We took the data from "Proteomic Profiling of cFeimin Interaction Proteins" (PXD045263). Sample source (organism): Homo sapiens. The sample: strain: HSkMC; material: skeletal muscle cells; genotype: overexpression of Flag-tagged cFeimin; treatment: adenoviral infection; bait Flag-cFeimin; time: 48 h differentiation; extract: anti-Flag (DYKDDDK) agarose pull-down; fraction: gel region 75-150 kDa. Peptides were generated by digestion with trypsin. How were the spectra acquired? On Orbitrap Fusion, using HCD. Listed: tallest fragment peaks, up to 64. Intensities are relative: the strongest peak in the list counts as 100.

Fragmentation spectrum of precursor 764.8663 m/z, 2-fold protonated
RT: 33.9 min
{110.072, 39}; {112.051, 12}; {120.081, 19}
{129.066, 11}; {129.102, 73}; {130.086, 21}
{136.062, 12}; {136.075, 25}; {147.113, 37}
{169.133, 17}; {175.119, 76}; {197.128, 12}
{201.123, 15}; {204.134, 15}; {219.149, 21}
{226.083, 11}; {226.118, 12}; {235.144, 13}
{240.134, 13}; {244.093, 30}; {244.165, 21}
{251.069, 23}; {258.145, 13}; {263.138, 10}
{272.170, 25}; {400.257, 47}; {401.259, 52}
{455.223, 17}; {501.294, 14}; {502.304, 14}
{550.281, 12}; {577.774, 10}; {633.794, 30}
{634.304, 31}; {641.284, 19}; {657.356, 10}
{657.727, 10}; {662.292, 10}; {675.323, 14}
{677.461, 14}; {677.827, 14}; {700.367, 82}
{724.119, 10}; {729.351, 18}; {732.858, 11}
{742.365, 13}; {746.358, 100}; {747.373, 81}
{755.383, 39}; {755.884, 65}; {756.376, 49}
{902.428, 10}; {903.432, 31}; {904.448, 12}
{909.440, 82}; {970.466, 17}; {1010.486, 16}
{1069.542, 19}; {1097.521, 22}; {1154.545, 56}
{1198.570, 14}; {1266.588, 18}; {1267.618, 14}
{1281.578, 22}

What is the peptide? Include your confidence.
SSSLGSTPHEELER (0.99)

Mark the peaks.
175.119 y1, 675.323 y5, 909.440 y7, 455.223 y7^2, 1010.486 y8, 1097.521 y9, 1154.545 y10, 577.774 y10^2, 1267.618 y11, 677.827 y12^2, 244.093 b3-18, 240.134 internal SLG-18, 258.145 internal SLG, 110.072 H immonium

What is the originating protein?
Eukaryotic translation initiation factor 4E transporter (EIF4ENIF1, Q9NRA8), residues 351 to 364.

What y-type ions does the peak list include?
y1, y5, y7, y8, y9, y10, y11 and y12.

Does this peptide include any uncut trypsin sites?
The peptide contains none.